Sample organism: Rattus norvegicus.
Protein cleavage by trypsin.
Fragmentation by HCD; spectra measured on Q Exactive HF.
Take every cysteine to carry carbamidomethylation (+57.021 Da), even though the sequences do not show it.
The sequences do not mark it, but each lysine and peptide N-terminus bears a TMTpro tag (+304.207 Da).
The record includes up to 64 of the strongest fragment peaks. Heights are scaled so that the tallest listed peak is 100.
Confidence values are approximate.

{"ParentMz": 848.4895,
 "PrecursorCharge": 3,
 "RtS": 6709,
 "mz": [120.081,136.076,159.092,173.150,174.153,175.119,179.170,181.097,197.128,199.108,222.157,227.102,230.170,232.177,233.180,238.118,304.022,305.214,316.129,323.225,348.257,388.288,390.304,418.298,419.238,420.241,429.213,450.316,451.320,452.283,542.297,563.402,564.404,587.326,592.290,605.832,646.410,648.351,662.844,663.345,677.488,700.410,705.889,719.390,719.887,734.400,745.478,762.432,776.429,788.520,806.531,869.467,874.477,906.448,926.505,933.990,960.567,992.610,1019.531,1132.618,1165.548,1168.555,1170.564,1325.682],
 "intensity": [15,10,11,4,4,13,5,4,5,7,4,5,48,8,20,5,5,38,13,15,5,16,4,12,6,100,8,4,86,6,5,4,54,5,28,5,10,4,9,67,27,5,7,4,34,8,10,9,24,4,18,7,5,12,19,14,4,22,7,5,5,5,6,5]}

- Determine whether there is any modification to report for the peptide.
  Yes, specifically deamidation on N1.

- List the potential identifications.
  N[Deamidated]GDGKEDLIWEILK
Certainty: secure
Other contenders: none close

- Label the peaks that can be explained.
  y1 = 451.320 | y2 = 564.404 | y3 = 677.488 | y4 = 806.531 | y5 = 992.610 | b1 = 420.241 | b3 = 592.290 | b6(2+) = 605.832 | b7 = 1325.682 | b7(2+) = 663.345 | b8(2+) = 719.887 | b9(2+) = 776.429 | b10(2+) = 869.467 | b11(2+) = 933.990 | y4-H2O = 788.520 | int(WE) = 316.129 | int(IWE) = 429.213 | int(LIWE) = 542.297 | int(DGKE) = 734.400 | imm W = 159.092 | intact tag = 305.214

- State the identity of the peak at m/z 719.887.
  Assignment for m/z 719.887: b8(2+), i.e. the first 8 residues (NGDGKEDL), charge 2+.

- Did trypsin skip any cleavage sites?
  n = 1; after K5.